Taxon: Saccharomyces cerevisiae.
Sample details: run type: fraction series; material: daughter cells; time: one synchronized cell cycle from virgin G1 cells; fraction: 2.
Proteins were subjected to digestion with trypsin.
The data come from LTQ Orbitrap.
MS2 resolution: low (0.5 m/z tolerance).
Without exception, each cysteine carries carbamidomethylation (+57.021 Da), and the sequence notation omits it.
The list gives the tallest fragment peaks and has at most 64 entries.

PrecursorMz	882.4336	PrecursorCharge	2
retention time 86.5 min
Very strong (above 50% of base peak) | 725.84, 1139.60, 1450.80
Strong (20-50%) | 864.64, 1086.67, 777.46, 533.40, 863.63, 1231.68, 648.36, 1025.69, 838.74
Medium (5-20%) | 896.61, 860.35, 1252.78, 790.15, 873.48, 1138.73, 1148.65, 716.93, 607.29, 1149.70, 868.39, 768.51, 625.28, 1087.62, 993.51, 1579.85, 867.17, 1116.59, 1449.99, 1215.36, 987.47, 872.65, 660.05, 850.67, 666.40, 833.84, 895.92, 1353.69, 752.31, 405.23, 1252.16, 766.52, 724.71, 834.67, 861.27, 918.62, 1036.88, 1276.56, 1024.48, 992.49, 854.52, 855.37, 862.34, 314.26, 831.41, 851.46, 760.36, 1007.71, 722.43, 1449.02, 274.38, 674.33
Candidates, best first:
1) SPEPTINELEDQMVR[+6.0201] (99%)
Modifications: a heavy SILAC label on R15 | Calculated monoisotopic mass: 1762.8503 Da | Mass error: +1.3 ppm | Intensity explained: 42% | Protein: Protein SIP5 (SIP5, P40210) | Position in protein: 450-464 | Neutral mass: 1762.853 Da | Order not shown by the fragments: S1-P2, P4-T5, L9-R15
Labelled peaks: y7 896.61; y8 1025.69; y9 1139.60; y10 1252.78; y12 1450.80; y12++ 725.84; y13 1579.85; b3 314.26; b6 625.28; b8 868.39; y6-NH3 766.52; y8-H2O 1007.71; y12-H2O++ 716.93; b6-H2O 607.29; b7-NH3 722.43; parent-H2O++ 873.48